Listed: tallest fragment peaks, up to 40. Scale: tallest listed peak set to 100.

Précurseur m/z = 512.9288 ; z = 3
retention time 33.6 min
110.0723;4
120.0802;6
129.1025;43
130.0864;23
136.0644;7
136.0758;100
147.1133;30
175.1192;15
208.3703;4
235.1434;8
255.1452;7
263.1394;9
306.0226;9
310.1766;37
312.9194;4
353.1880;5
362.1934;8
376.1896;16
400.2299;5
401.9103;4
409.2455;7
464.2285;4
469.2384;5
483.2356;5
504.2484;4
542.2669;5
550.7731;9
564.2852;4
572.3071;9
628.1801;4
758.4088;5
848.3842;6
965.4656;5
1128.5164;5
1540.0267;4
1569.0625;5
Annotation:
147.1133	y1
310.1766	y2
409.2455	y3
572.3071	y4
758.4088	y6
400.2299	b3
965.4656	b8
483.2356	b8++
1128.5164	b9
129.1025	y1-H2O
130.0864	y1-NH3
848.3842	b7-H2O
235.1434	VY-CO internal
263.1394	VY internal
136.0758	immonium Y
Best hit: S[+27.9949]RKESYSVYVYK
Est. probability: 0.45
Also possible: [+27.9949]-SRKESYSVYVYK - 0.20; SRKESYS[+27.9949]VYVYK - 0.10; SRKES[+27.9949]YSVYVYK - 0.05
Positional isomers that this scan does not fully resolve.

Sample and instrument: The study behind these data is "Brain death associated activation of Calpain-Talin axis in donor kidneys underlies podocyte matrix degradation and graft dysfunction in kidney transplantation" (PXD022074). Species sampled: Homo sapiens. Sample details: run type: fraction series; material: kidney cortex biopsy, pooled; fraction: gel slice 22. The protease used was trypsin. The instrument used was Q Exactive HF.